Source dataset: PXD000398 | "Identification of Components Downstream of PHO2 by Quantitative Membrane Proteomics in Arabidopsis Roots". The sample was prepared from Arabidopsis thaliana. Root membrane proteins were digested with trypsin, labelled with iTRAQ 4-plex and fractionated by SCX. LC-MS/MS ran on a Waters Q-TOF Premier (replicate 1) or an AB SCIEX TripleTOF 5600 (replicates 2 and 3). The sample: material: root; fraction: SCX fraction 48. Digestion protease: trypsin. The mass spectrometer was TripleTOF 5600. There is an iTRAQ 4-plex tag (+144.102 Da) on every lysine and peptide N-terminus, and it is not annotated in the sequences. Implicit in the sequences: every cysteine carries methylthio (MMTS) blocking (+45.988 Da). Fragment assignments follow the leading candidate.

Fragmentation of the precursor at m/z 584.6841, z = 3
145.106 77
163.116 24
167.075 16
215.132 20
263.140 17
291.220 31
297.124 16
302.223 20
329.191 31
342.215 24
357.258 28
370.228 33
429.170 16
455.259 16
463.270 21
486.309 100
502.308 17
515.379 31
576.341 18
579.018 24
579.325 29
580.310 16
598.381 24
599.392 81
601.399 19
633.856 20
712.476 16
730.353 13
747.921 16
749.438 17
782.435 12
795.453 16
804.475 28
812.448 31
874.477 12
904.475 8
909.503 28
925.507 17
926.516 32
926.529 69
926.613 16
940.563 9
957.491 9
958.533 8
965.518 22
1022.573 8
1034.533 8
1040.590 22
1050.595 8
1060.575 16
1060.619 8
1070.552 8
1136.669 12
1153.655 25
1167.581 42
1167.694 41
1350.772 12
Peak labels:
m/z 329.19: y3
m/z 357.26: b2
m/z 455.26: y7-NH3++
m/z 486.31: b3
m/z 579.02: p-NH3+++
m/z 599.39: b4
m/z 601.40: y4
m/z 712.48: b5
m/z 747.92: y12++
m/z 812.45: y6-NH3
m/z 909.50: y7-NH3
m/z 926.53: y7
m/z 1040.59: y8
m/z 1153.66: y9
Plausible peptides:
1. LVEILNPNNKPGR - secure
Mods: only the fixed ones | Chemical formula: C72[13C]6H134N22[15N]2O21 | Monoisotopic mass: 1751.0297 Da | Backbone bonds with an ion: 8 of 12 | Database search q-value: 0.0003 | Observed mass: 1751.030 Da | Residues whose order the peaks leave open: P7-N9, P11-R13